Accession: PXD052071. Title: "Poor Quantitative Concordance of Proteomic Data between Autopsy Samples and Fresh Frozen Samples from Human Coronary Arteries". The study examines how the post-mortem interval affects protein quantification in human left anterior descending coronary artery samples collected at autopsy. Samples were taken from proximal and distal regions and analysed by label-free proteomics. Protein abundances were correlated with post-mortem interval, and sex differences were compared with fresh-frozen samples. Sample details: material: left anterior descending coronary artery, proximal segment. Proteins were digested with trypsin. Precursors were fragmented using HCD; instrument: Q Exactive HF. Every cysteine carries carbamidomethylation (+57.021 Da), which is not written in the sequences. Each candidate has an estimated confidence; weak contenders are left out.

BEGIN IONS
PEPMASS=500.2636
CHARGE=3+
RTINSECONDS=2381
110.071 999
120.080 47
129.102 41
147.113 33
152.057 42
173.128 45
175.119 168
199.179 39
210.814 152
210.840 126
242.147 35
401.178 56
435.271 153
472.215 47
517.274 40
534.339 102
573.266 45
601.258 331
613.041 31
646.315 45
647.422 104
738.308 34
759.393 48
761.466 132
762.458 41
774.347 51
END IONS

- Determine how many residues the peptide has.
  A total of 12 residues.

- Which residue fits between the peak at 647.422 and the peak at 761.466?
  The difference is 114.044, which corresponds to asparagine (N), residue mass 114.043.

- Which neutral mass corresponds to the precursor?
  Taking the proton mass 1.00728 off the m/z and then multiplying by 3 gives 1497.769 Da.

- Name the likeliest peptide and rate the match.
  REDAEHNLVLFR (0.99)

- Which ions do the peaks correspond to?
  immonium H at 110.071, immonium F at 120.080, y1 at 175.119, b3 at 401.178, y3 at 435.271, b4 at 472.215, y4 at 534.339, a5 at 573.266, b5 at 601.258, y5 at 647.422, y6 at 761.466

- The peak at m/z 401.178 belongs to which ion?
  The peak at m/z 401.178 belongs to b3, i.e. the first 3 residues (RED), charge 1+.